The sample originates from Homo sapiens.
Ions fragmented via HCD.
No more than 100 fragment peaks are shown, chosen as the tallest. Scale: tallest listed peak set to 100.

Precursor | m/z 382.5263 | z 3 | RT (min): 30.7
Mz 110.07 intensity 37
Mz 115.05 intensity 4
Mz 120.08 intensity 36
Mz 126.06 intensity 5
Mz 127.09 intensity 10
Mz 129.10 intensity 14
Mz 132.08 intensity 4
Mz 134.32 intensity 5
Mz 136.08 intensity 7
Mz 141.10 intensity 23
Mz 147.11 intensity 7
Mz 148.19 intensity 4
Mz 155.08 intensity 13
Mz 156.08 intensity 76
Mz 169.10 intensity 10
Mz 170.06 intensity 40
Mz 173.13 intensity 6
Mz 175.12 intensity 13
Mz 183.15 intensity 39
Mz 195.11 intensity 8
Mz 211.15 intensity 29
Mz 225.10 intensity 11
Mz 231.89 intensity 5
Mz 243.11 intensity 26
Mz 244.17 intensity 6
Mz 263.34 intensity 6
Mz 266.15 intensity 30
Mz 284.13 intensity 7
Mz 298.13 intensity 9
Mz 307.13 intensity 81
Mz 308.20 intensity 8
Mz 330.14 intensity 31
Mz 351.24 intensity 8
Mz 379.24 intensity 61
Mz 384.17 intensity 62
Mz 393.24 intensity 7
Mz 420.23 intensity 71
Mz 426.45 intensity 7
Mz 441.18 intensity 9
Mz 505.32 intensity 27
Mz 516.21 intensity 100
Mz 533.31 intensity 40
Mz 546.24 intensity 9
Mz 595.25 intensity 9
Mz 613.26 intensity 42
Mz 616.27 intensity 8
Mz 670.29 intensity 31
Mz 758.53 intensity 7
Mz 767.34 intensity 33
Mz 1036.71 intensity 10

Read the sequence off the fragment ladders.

The precursor at m/z 382.5263, charge 3+, has a neutral mass of 1144.557 Da.

The y ions, taken from the C-terminus, build up from water plus a proton (19.018):
y1 156.08: +137.06 = H
y2 243.11: +87.03 = S
y3 330.14: +87.03 = S
y 516.21: +186.07 = perhaps W, or A + D, or E + G (order unknown)
y 613.26: +97.05 = P
y 670.29: +57.03 = G
y 767.34: +97.05 = P
What remains between the final y ion and the whole peptide (MH+)? 378.22 = a gap (residues unknown)

b ladder, read from the N-terminal end, beginning with a proton (1.007):
b2 211.15: +210.14 = perhaps L/I + P (order unknown)
b3 308.20: +97.05 = P
b4 379.24: +71.04 = A
b6 533.31: +154.07 = perhaps G + P (order unknown)

Together the steps give {210.14}PAPGP{186.07}SSH, with each open stretch written as its mass.

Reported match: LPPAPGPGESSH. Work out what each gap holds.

LP accounts for the 210.14 gap (calc. 210.137).
GE accounts for the 186.07 gap (calc. 186.064).
The whole peptide comes to 1144.551 Da, against 1144.557 measured.

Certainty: 0.99
Ion assignments:
110.07: immonium H
127.09: int PG-CO
141.10: int PA-CO
155.08: int PG
156.08: y1
169.10: int PA
183.15: a2
195.11: int PP
211.15: b2
225.10: y2-H2O
243.11: y2
266.15: int PPA
284.13: int PGE
298.13: y6-H2O²⁺
307.13: y6²⁺
308.20: b3
330.14: y3
351.24: a4
379.24: b4
384.17: y8²⁺
420.23: int PPAPG
441.18: y4-H2O
505.32: a6
516.21: y5
533.31: b6
595.25: y6-H2O
613.26: y6
670.29: y7
767.34: y8